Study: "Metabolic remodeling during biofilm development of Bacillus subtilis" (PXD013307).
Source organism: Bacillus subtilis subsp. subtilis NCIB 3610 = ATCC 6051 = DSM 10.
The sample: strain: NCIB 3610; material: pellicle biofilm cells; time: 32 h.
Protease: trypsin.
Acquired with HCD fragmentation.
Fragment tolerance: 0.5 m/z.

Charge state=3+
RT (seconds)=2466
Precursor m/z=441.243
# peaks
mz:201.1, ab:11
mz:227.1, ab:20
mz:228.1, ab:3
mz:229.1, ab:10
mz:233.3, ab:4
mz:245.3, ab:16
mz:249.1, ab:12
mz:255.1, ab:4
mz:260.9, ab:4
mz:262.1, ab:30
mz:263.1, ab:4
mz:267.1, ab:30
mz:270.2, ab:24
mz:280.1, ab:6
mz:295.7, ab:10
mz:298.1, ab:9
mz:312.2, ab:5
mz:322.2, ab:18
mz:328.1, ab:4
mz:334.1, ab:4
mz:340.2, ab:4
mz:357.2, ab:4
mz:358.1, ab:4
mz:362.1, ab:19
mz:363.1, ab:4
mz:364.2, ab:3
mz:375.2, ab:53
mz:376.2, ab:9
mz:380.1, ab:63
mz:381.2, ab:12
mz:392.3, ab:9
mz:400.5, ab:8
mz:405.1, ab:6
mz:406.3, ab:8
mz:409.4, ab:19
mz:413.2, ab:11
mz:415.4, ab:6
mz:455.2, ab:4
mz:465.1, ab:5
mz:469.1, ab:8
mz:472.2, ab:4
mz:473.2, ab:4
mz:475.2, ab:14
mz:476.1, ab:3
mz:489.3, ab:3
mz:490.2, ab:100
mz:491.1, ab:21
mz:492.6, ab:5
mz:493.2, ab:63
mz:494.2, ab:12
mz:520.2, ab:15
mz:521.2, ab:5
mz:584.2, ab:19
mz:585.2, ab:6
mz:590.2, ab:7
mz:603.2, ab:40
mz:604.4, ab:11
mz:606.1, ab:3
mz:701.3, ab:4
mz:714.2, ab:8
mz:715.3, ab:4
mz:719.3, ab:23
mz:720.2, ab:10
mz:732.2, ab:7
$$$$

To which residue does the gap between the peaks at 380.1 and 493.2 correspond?
Taking the difference yields 113.1, in agreement with leucine or isoleucine (L/I), residue mass 113.1.

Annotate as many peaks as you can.
y4 (490.2), b3 (380.1), b4 (493.2), y3 (375.2), y5 (603.2), b2 (267.1), y2 (262.1), b6 (719.3), y4 13C (491.1), b3-H2O (362.1), b4-H2O (475.2), b2-H2O (249.1), b3 13C (381.2), b4 13C (494.2), y5 13C (604.4), b6 13C (720.2), b5(2+) (295.7), y3 13C (376.2), y7-H2O(2+) (406.3), y6 (732.2), b5 (590.2), y3-H2O (357.2), b3-H2O 13C (363.1), b6-H2O (701.3), b4-H2O 13C (476.1)

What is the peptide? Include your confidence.
EHILPELDISR
Reliability: firm, 99%
Alternative assignments: none close

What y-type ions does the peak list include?
y2, y3, y4, y5 and y6.